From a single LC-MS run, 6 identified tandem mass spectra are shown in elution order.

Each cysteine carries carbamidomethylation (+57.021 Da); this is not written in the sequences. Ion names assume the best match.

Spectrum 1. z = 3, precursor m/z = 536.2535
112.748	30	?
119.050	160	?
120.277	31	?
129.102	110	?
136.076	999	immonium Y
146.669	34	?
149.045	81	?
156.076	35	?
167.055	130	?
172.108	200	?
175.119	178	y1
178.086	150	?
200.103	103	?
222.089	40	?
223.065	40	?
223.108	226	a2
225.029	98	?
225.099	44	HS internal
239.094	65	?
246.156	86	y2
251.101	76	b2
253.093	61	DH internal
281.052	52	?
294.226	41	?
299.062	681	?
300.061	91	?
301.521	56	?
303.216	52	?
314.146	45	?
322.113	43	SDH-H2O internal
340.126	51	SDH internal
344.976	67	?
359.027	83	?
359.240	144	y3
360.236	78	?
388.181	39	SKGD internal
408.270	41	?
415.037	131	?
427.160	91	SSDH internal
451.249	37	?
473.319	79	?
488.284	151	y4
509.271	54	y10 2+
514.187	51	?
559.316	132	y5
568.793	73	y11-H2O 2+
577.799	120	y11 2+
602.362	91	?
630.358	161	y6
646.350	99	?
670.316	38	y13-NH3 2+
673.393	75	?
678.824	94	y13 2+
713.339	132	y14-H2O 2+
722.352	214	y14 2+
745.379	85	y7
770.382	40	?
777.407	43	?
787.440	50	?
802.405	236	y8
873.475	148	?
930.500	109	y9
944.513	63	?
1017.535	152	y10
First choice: YSSDHSKGDAAELAR
Confidence: 99%

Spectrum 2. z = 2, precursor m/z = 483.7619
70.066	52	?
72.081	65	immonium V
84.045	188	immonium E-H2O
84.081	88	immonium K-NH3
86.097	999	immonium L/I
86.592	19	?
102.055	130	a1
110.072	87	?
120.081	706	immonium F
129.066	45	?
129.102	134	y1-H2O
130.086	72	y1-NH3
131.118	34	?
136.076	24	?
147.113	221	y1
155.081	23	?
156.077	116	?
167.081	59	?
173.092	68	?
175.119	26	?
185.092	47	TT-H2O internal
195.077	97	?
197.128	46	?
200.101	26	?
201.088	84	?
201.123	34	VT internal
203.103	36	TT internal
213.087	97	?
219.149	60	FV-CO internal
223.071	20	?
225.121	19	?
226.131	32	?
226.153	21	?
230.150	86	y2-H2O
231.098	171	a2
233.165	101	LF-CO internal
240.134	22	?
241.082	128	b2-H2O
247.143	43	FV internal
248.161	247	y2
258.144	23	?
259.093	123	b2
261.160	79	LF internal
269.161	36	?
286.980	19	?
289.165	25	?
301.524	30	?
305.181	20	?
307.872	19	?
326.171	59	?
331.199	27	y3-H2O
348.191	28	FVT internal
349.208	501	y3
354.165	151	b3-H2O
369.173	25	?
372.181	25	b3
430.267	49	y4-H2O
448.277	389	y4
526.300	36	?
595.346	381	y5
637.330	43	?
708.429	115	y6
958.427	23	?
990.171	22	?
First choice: EELFVTTK
Confidence: 99%

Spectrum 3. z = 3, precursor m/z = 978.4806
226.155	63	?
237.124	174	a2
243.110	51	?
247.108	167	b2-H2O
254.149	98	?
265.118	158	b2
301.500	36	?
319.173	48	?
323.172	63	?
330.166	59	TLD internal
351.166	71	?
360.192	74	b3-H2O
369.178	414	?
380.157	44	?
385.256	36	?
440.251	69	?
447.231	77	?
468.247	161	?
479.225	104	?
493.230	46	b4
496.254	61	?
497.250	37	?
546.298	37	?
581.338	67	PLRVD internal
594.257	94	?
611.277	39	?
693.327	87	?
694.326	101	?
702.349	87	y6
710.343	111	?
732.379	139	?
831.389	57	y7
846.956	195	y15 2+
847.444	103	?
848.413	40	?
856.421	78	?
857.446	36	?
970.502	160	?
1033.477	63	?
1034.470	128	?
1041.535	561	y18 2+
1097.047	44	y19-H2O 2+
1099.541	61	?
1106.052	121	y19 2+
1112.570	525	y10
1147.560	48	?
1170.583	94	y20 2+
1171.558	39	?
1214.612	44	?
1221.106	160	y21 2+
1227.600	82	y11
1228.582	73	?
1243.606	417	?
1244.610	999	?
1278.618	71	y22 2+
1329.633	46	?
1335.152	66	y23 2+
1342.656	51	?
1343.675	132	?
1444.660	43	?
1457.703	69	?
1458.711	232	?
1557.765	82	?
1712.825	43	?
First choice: YTLDTEEPYEPLRVDPAIEAQQAER
Confidence: 90%
Likely interfering peptide: GANPGVDVPIGEDWVQGSR [z=2] - b3 243.110, y3 319.173, y4 447.231, b6 496.254, y5 546.298, b7 611.277, b8 710.343, y6 732.379, y9 1033.477, y11 1243.606, y13 1457.703

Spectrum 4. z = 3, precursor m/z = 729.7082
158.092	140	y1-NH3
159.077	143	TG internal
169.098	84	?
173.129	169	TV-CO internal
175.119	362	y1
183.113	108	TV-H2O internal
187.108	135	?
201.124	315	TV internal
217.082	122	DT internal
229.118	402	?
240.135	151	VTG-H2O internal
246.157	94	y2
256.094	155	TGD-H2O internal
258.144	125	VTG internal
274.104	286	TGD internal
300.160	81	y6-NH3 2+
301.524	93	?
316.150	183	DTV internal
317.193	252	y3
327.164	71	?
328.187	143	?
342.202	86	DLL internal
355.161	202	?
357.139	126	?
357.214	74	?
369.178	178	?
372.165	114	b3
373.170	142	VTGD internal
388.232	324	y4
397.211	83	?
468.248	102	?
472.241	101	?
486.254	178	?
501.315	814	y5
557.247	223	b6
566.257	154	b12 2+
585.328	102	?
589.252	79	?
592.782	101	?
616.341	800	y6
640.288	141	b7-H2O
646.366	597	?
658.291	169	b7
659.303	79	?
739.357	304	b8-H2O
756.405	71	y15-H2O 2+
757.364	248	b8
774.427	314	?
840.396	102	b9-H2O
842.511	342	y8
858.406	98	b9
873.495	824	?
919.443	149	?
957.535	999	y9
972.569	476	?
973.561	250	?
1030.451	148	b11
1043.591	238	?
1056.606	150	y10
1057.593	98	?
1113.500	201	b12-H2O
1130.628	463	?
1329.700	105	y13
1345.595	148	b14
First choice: YAHGGATVTGDTVDLLDLAAAR
Confidence: 99%
Likely interfering peptide: LDVSAVVQPNFLR [z=2] - b2 229.118, b3 328.187, b5 486.254, b6 585.328, y5 646.366, y6 774.427, y7 873.495, y8 972.569, y10 1130.628

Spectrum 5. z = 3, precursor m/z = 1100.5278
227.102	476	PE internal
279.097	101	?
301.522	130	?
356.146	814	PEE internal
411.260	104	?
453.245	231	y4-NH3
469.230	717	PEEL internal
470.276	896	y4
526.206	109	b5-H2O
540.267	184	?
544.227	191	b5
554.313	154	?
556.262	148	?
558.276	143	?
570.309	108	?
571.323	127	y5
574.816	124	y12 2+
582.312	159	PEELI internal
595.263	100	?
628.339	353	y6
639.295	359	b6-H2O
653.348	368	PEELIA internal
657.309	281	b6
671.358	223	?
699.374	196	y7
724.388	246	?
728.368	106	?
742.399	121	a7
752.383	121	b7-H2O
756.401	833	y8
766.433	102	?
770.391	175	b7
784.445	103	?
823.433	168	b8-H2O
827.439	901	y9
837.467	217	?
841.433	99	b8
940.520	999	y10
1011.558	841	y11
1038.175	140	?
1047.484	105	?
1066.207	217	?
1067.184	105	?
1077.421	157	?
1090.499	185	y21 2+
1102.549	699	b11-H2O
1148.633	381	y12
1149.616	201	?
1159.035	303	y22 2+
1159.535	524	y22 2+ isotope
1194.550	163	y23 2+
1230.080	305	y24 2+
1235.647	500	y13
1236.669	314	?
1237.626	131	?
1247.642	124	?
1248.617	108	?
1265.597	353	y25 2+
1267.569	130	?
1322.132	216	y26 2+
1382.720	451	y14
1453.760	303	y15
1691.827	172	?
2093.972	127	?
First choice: TSPEELIAAAHSSCFNMAFSHALAGAGTPPTR
Confidence: 99%

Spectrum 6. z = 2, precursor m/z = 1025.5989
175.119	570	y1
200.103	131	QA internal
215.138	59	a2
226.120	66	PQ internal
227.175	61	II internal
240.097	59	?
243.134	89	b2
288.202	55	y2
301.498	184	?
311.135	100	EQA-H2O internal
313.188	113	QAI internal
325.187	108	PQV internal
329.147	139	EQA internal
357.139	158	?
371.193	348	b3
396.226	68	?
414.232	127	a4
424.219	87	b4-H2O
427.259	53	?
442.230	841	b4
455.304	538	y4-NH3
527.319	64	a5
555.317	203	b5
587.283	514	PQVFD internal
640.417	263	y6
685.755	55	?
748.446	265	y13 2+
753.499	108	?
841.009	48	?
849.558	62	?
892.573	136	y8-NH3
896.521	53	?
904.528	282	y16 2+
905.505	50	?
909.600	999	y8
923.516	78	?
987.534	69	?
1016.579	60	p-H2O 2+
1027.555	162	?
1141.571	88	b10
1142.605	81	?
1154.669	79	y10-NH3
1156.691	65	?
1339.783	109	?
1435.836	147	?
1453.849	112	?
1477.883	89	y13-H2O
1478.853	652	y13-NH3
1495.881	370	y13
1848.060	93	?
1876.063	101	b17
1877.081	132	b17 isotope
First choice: IEQAIPQVFDLRPAAIIR
Confidence: 90%

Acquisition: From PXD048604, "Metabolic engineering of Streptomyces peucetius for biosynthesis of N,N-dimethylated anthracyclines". Sample: Streptomyces peucetius subsp. caesius. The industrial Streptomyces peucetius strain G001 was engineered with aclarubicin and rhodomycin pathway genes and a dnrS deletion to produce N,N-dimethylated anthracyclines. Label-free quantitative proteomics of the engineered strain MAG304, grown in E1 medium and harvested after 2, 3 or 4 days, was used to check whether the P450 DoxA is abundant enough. Digestion: trypsin. Fragmentation was carried out by HCD, with Q Exactive HF as the instrument.